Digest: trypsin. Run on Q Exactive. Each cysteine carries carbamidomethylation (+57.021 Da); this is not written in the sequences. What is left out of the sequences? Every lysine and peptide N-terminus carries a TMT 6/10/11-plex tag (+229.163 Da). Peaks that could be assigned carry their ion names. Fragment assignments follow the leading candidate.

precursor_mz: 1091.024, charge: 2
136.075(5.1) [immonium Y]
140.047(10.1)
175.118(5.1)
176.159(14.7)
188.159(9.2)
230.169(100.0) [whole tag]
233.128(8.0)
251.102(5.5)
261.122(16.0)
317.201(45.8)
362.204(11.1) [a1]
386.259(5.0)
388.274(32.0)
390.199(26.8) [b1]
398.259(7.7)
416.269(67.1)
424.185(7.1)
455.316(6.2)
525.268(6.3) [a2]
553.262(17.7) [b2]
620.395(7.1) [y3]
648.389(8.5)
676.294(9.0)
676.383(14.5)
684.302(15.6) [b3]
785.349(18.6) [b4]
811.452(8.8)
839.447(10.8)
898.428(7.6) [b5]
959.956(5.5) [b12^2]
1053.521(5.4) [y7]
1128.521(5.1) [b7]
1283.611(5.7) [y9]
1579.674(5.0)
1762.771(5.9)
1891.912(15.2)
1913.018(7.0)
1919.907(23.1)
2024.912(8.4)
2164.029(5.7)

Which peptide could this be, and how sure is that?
{"CYMTITESGCEKPF": "high"}

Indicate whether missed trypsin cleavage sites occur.
No missed sites.